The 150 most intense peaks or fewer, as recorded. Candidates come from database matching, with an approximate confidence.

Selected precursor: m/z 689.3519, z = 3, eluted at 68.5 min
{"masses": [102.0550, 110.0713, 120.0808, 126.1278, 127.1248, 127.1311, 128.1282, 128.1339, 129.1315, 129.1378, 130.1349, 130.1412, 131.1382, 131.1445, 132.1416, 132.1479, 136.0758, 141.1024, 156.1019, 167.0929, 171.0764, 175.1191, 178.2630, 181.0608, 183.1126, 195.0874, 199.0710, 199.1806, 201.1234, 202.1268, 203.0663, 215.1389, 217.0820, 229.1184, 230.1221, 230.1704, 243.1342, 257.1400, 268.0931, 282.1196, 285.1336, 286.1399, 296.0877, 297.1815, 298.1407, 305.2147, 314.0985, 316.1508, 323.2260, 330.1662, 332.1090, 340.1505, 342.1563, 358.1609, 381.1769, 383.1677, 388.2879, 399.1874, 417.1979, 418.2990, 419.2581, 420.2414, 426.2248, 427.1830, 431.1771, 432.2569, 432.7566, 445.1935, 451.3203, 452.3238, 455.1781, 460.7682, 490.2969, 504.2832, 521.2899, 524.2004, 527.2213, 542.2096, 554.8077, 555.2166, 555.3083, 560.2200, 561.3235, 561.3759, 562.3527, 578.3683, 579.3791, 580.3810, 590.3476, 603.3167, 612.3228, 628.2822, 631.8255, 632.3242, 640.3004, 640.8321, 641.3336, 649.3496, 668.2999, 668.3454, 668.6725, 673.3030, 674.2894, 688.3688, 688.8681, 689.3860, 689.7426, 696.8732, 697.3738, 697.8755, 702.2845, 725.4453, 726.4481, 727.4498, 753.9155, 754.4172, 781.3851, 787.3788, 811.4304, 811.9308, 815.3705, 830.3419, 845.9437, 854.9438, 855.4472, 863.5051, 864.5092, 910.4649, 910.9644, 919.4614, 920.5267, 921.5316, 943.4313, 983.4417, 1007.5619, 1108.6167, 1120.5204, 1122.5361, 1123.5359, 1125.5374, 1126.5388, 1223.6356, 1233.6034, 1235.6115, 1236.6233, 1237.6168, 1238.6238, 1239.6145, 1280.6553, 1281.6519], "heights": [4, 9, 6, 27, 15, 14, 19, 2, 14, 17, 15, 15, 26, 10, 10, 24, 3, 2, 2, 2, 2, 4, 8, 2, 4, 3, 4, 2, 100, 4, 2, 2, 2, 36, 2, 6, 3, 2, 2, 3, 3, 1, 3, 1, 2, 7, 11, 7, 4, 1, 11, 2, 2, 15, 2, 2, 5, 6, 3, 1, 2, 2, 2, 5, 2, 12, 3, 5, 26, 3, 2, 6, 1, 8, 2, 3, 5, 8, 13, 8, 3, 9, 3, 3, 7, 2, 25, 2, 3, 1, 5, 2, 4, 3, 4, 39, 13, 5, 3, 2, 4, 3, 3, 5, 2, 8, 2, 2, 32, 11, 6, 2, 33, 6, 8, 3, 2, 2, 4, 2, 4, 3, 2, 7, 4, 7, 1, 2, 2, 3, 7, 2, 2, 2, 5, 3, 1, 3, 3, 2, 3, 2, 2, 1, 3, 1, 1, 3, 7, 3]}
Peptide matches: {"DLESDIIGDTSGHFQK[TMTpro]": 0.99}
Mods: a TMTpro tag on K16
Formula: C83[13C]7H141N21[15N]2O32
Precursor error: +2.4 ppm
Matched intensity: 82%
Bonds covered: 14 of 15
Observed mass: 2065.034 Da
Order not fixed by the main ion series: D1-L2
Annotated peaks: 451.3203 y1+; 579.3791 y2+; 726.4481 y3+; 863.5051 y4+; 432.2569 y4++; 920.5267 y5+; 460.7682 y5++; 1007.5619 y6+; 504.2832 y6++; 1108.6167 y7+; 554.8077 y7++; 1223.6356 y8+; 612.3228 y8++; 1280.6553 y9+; 640.8321 y9++; 697.3738 y10++; 753.9155 y11++; 811.4304 y12++; 854.9438 y13++; 919.4614 y14++; 229.1184 b2+; 358.1609 b3+; 445.1935 b4+; 560.2200 b5+; 673.3030 b6+; 562.3527 y2-NH3+; 603.3167 y8-H2O++; 631.8255 y9-H2O++; 845.9437 y13-H2O++; 910.4649 y14-H2O++; 340.1505 b3-H2O+; 427.1830 b4-H2O+; 542.2096 b5-H2O+; 201.1234 a2+; 330.1662 a3+; 417.1979 a4+; 167.0929 int(GH-CO); 195.0874 int(GH); 199.0710 int(ES-H2O); 203.0663 int(SD); 215.1389 int(LE-CO); 217.0820 int(ES); 243.1342 int(LE); 257.1400 int(HF-CO); 282.1196 int(SGH); 285.1336 int(HF); 286.1399 int(IGD); 298.1407 int(SDI-H2O); 314.0985 int(ESD-H2O); 316.1508 int(SDI); 332.1090 int(ESD); 342.1563 int(GHF); 383.1677 int(TSGH); 102.0550 imm E; 110.0713 imm H; 120.0808 imm F; 305.2147 tag ion; 126.1278 reporter; 127.1248 reporter; 127.1311 reporter; 128.1282 reporter; 128.1339 reporter; 129.1315 reporter; 129.1378 reporter; 130.1349 reporter; 130.1412 reporter; 131.1382 reporter; 131.1445 reporter; 132.1416 reporter; 132.1479 reporter; 202.1268 a2+ isotope; 230.1221 b2+ isotope; 432.7566 y4++ isotope; 452.3238 y1+ isotope; 555.3083 y7++ isotope; 580.3810 y2+ isotope; 632.3242 y9-H2O++ isotope; 641.3336 y9++ isotope; 697.8755 y10++ isotope; 727.4498 y3+ isotope; 754.4172 y11++ isotope; 811.9308 y12++ isotope; 855.4472 y13++ isotope; 864.5092 y4+ isotope; 910.9644 y14-H2O++ isotope; 921.5316 y5+ isotope; 1281.6519 y9+ isotope

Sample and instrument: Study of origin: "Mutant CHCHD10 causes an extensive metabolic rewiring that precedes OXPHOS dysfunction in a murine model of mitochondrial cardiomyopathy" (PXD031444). Source organism: Mus musculus. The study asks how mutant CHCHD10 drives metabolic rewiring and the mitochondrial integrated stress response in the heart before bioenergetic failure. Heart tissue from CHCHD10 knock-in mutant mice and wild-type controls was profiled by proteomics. Recorded for this sample: material: heart. Digested with trypsin. Fragmentation: HCD; instrument: Orbitrap Fusion Lumos.